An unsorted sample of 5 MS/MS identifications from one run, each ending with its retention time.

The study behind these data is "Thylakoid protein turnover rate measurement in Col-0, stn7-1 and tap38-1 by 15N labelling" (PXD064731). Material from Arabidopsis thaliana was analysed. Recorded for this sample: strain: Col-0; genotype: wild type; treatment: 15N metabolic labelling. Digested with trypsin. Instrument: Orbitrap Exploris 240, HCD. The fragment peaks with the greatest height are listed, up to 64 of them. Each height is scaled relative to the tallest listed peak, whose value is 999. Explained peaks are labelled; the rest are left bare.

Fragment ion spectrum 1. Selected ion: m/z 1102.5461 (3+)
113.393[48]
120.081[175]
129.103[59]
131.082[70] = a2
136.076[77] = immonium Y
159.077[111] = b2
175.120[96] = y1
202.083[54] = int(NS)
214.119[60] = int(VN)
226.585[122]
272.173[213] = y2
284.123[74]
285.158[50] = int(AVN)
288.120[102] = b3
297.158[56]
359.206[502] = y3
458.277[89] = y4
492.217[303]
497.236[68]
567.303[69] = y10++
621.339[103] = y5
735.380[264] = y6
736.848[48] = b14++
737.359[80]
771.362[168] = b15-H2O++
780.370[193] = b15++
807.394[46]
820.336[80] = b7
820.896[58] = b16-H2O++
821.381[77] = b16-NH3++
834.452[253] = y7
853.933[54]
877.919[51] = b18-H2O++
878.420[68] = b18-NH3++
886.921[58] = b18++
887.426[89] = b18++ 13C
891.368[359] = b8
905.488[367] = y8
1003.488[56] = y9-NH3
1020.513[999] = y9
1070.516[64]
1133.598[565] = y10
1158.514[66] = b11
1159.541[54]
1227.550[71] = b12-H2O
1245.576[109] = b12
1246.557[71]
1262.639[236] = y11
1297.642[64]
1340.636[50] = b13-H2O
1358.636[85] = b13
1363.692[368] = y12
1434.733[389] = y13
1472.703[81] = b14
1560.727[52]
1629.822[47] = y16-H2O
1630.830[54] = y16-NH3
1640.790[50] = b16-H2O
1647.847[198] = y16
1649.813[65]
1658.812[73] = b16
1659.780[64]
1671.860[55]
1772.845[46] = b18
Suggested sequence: SAEYMTHAPLGSLNSVGGVATEIN(+0.98)AVNYVSPR (firm)
Eluted at 62.5 min

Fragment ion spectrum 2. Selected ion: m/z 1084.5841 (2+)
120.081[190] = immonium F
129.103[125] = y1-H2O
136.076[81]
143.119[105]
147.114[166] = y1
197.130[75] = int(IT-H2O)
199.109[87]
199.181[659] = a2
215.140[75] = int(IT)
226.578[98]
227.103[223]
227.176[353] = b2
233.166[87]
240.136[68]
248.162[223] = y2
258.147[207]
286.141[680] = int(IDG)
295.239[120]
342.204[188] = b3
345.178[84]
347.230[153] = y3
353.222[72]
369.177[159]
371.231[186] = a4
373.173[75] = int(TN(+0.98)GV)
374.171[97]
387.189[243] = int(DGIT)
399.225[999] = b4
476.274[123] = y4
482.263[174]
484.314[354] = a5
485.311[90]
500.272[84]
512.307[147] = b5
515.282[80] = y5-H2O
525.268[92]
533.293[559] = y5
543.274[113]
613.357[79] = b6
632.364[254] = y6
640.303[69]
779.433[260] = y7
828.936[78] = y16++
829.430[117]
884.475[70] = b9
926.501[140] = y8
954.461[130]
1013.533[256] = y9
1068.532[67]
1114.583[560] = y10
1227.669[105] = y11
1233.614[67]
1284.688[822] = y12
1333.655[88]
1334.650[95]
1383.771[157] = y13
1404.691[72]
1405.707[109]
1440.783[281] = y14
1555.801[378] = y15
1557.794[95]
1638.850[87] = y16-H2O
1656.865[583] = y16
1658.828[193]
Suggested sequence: IIDGITN(+0.98)GVGITSFFVGEVTK (firm)
Eluted at 87.2 min

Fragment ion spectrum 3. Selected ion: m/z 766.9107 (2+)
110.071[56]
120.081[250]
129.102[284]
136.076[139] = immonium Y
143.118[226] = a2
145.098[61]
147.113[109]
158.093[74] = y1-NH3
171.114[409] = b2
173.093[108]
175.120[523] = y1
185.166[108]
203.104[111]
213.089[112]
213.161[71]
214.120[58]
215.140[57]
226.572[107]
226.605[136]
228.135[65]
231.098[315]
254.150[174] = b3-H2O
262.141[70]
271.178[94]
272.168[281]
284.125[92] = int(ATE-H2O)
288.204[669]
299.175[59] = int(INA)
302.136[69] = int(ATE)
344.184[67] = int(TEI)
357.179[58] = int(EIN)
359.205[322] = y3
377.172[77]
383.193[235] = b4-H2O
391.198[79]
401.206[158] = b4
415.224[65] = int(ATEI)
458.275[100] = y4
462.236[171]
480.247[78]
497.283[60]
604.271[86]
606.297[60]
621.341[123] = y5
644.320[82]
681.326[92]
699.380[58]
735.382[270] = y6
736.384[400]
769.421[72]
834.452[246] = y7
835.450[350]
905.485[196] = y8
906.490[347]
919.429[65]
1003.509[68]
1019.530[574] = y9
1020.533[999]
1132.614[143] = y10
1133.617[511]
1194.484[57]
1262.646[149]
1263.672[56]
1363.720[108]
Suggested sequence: VATEINAVNYVSPR (firm)
Eluted at 38.0 min

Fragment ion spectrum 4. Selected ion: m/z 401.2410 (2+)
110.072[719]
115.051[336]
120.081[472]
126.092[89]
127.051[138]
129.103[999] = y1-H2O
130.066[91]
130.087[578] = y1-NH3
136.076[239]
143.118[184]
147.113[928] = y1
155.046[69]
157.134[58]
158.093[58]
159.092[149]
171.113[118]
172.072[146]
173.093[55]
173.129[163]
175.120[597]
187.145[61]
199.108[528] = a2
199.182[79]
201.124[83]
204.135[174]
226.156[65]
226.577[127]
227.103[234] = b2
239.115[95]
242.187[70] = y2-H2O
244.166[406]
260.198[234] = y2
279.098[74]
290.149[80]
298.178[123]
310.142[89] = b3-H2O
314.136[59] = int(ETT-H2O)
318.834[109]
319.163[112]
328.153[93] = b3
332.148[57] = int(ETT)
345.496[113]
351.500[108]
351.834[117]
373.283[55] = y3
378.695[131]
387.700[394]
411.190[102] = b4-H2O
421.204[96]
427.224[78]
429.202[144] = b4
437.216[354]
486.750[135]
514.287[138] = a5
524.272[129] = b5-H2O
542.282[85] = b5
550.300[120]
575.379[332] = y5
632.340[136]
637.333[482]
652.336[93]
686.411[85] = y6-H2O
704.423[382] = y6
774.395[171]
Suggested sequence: PETTLLK (firm)
Eluted at 21.0 min

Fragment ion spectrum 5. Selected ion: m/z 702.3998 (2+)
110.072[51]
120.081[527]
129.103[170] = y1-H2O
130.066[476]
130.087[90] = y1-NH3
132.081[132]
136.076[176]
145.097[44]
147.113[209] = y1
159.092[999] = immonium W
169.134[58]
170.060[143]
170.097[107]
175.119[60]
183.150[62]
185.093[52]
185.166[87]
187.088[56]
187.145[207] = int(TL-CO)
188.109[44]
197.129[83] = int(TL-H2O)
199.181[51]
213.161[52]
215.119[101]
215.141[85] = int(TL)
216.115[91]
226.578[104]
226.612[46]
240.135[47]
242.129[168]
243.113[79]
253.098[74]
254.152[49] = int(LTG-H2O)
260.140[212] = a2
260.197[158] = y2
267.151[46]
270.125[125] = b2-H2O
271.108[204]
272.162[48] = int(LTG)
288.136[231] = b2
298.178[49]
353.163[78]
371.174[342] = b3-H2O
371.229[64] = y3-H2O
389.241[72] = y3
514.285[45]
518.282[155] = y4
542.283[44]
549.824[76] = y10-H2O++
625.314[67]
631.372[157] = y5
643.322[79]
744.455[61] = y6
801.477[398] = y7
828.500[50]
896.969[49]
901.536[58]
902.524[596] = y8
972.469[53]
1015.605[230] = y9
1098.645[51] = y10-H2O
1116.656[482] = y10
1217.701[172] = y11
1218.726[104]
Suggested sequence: WTTLTGLLEQ(+0.98)LK (firm)
Eluted at 77.8 min